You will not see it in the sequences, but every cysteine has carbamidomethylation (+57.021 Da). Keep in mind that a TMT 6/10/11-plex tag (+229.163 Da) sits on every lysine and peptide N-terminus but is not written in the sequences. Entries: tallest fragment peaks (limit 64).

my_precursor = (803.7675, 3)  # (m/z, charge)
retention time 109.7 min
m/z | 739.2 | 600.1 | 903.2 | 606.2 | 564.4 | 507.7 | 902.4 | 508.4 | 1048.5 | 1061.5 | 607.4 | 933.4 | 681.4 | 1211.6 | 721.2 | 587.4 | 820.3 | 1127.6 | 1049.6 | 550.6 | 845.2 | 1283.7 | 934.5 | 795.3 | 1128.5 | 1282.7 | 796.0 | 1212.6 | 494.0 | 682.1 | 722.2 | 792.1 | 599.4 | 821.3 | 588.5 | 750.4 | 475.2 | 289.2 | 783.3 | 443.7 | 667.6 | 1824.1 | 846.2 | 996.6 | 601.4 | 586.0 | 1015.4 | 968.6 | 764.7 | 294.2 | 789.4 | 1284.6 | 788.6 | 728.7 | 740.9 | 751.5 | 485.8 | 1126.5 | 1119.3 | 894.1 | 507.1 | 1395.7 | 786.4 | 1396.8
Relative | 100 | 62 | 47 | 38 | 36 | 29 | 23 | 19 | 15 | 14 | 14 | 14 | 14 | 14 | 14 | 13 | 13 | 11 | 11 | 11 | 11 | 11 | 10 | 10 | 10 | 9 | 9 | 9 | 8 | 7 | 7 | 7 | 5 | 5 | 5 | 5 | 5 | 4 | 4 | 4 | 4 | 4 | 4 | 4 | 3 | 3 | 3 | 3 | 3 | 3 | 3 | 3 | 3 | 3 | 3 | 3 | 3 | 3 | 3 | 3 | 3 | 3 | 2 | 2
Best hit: KPTTQIAYDLVDMGENR
Chance of being right: 0.99
Other contenders: n/a
Modified residues: only the fixed ones; Theoretical neutral mass: 2408.2775 Da; Error: +1.3 ppm; Protein: Cobalamin synthesis protein P47K (PAPYR_6463, A0ABQ8UME8); Taxon: Paratrimastix pyriformis; Measured neutral mass: 2408.281 Da; Order not fixed by the main ion series: P2-T4, G14-E15, N16-R17
Annotation: 289.2 (y2) | 294.2 (b1++) | 443.7 (b4++) | 475.2 (y4) | 507.7 (b5++) | 564.4 (b6++) | 587.4 (b1) | 588.5 (b1 isotope) | 600.1 (b7++) | 606.2 (y5) | 607.4 (y5 isotope) | 681.4 (b8++) | 721.2 (y6) | 722.2 (y6 isotope) | 739.2 (b9++) | 786.4 (b10-H2O++) | 795.3 (b10++) | 820.3 (y7) | 821.3 (y7 isotope) | 845.2 (b11++) | 902.4 (b12++) | 933.4 (y8) | 934.5 (y8 isotope) | 1048.5 (y9) | 1049.6 (y9 isotope) | 1061.5 (b15++) | 1127.6 (b6) | 1128.5 (b6 isotope) | 1211.6 (y10) | 1212.6 (y10 isotope) | 1282.7 (y11) | 1395.7 (y12) | 1396.8 (y12 isotope)

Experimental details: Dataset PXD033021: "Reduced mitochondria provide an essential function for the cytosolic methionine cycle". The origin of the sample is Paratrimastix pyriformis. Recorded for this sample: material: cells; tmt channels: differential centrifugation subcellular fractions (LOPIT). Protease used: trypsin. Instrument and fragmentation method: Orbitrap Fusion, CID. The fragment scans are low resolution (about ±0.5 m/z).